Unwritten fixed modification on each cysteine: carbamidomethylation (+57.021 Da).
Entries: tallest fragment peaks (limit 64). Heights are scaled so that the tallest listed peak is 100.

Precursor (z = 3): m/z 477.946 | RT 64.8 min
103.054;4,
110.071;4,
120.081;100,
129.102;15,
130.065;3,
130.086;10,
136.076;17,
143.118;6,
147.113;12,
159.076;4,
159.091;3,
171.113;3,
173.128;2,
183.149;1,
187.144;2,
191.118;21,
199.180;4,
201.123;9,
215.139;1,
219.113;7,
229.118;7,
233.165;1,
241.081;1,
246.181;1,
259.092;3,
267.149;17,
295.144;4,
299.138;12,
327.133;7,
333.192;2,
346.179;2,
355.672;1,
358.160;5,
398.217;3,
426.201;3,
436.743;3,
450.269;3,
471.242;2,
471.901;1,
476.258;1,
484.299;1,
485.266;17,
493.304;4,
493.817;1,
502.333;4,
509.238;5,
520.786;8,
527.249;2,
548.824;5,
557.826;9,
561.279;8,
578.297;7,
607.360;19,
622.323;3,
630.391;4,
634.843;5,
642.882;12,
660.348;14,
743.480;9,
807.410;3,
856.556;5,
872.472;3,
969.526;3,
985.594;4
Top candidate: FAVEEIIQKQVK
Confidence in the match: confident
Mods: none | Bonds covered: 10 of 11 | Protein: Latexin (LXN, Q9BS40) | Protein's organism: Homo sapiens | Precursor neutral mass: 1430.816 Da | Stretches of unproven order: K9-Q10
Assignments:
mz,ion
147.113,y1
246.181,y2
502.333,y4
630.391,y5
743.480,y6
856.556,y7
985.594,y8
493.304,y8^2+
557.826,y9^2+
607.360,y10^2+
642.882,y11^2+
219.113,b2
129.102,y1-H2O
130.086,y1-NH3
484.299,y8-H2O^2+
548.824,y9-H2O^2+
520.786,b9-H2O^2+
634.843,b11-NH3^2+
191.118,a2
143.118,int. AV-CO
171.113,int. AV
201.123,int. VE-CO
229.118,int. VE
241.081,int. EE-H2O
259.092,int. EE
358.160,int. VEE
471.242,int. VEEI
120.081,imm. F

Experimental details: This sample is of Homo sapiens origin. Sample conditions: clinical group: acute myeloid leukemia; method: Q Exactive LC-MS/MS. The digest was prepared with trypsin. Fragmentation type: HCD.